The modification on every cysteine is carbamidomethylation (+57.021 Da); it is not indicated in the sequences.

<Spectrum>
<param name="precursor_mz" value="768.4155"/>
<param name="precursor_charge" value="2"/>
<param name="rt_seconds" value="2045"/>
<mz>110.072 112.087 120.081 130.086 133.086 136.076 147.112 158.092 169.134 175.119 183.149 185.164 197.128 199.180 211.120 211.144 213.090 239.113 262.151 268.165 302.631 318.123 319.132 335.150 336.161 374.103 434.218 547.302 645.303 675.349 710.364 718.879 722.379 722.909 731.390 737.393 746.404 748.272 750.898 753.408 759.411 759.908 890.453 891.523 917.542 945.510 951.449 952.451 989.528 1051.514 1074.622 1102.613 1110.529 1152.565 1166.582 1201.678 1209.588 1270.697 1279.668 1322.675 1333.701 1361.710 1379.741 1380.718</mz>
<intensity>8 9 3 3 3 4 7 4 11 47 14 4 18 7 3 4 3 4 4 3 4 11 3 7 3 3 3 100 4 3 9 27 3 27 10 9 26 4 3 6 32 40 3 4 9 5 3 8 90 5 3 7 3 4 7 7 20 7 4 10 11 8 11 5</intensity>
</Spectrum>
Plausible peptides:
1. VPIGTVSVVDLVCR, carrying a sodium ion in place of a proton (+21.982 Da) at an undetermined site [0.40]
Neutral mass: 1534.816 Da
Fragment annotation: 547.302 (y_4), 989.528 (b_10), 175.119 (y_1), 759.908 (p-NH3^2), 759.411 (p-H2O^2), 718.879 (y_13^2), 1209.588 (y_11-NH3), 197.128 (b_2), 183.149 (int(PI-CO)), 169.134 (a_2), 318.123 (y_2-NH3), 1322.675 (y_12-NH3), 112.087 (imm(R-NH3)), 710.364 (y_13-NH3^2), 1361.710 (b_13), 952.451 (y_8-NH3), 1102.613 (b_11), 335.150 (y_2), 1201.678 (b_12), 1051.514 (y_9-NH3), 211.144 (int(PI)), 1152.565 (y_10-NH3), 158.092 (y_1-NH3), 268.165 (int(PIG)), 1074.622 (a_11), 434.218 (y_3)

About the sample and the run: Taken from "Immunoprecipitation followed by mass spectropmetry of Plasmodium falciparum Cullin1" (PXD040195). Origin (species): Plasmodium falciparum 3D7. Sample conditions: material: parasite lysate (asexual erythrocytic stages); genotype: GFP-expressing control; treatment: GFP-Trap immunoprecipitation; time: asynchronous culture; medium: RPMI 1640-albumax with human erythrocytes; extract: GFP-Trap eluate, in-gel tryptic digest. Enzymatic digestion was performed using trypsin. Fragmentation by HCD; spectra measured on Q Exactive HF.